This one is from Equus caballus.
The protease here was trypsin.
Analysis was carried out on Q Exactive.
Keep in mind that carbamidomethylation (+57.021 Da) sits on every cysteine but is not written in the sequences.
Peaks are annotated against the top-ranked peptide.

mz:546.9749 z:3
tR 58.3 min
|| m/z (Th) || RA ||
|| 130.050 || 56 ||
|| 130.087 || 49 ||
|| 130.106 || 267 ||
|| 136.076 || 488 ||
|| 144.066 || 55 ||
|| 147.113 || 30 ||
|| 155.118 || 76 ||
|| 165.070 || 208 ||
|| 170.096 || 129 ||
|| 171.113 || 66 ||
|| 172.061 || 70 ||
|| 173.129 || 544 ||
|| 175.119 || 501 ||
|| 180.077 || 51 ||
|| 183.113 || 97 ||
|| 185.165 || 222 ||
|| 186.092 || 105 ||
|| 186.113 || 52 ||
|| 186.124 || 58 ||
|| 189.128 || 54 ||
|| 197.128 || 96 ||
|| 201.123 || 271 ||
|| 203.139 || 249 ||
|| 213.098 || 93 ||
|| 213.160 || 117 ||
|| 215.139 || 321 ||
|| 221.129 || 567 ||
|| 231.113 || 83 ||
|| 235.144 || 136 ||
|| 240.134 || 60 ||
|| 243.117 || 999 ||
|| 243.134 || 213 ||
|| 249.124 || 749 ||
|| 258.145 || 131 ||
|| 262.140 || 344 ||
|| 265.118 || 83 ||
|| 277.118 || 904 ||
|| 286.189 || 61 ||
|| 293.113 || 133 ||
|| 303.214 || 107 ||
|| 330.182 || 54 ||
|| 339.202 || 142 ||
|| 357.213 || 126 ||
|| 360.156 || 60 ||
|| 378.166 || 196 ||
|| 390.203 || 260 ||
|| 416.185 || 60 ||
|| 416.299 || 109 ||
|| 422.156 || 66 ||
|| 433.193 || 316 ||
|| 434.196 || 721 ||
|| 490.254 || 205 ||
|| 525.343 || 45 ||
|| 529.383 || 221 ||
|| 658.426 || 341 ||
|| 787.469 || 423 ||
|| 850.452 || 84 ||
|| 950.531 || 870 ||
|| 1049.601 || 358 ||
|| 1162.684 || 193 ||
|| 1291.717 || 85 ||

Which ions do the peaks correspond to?
136.076  immonium Y
173.129  a2+
175.119  y1+
183.113  b2-H2O+
201.123  b2+
286.189  y2-NH3+
303.214  y2+
330.182  b3-H2O+
360.156  int. TFE-H2O
378.166  int. TFE
390.203  int. FEL
416.299  y3+
422.156  int. YEE
529.383  y4+
658.426  y5+
787.469  y6+
950.531  y7+
1049.601  y8+
1162.684  y9+
1291.717  y10+

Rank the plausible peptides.
VTFELVYEELLKR - confident

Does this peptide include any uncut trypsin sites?
The enzyme failed to cut after K12, giving a count of 1.